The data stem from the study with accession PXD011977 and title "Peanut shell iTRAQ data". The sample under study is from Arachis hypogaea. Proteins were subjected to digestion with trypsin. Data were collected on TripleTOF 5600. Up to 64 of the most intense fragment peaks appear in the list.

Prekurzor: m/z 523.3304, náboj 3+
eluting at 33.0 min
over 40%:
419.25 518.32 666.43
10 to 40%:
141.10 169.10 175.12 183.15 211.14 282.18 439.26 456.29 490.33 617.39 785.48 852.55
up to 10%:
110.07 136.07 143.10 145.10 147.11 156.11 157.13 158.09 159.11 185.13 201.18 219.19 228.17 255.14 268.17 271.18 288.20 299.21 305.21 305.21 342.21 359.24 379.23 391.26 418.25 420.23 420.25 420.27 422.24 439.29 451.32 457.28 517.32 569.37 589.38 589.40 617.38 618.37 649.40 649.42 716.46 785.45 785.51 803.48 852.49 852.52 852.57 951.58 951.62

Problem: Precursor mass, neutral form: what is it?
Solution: That works out to 1566.969 Da: (m/z − 1.00728) × 3.

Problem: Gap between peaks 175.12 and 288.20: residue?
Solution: The residue matching the gap of 113.08 is leucine or isoleucine (L/I), residue mass 113.08.

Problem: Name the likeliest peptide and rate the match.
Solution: [+304.2054]-NVVVSVPLPALR
Assignment confidence: 99%

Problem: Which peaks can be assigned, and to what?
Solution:
| m/z | ion |
|---|---|
| 175.12 | y1 +R |
| 288.20 | y2 +L |
| 359.24 | y3 +A |
| 456.29 | y4 +P |
| 569.37 | y5 +L |
| 666.43 | y6 +P |
| 852.52 | y8 +SV |
| 419.25 | b1 +[+304.2054]-N |
| 518.32 | b2 +V |
| 617.39 | b3 +V |
| 716.46 | b4 +V |
| 803.48 | b5 +S |
| 158.09 | y1-NH3 |
| 271.18 | y2-NH3 |
| 342.21 | y3-NH3 |
| 439.26 | y4-NH3 |
| 649.40 | y6-NH3 |
| 418.25 | y8-NH3^2+ |
| 517.32 | y10-NH3^2+ |
| 785.48 | b5-H2O |
| 391.26 | a1 |
| 490.33 | a2 |
| 589.40 | a3 |
| 141.10 | int PA-CO |
| 157.13 | int AL-CO |
| 169.10 | int PA |
| 183.15 | int PL-CO |
| 185.13 | int AL |
| 211.14 | int PL |
| 282.18 | int LPA |
| 379.23 | int PLPA |
| 305.21 | whole tag |

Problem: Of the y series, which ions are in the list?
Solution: y1, y2, y3, y4, y5, y6 and y8.

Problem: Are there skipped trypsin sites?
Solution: No site was missed.

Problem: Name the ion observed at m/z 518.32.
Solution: The identity of the m/z 518.32 peak is b2: the first 2 residues (NV), charge 1+.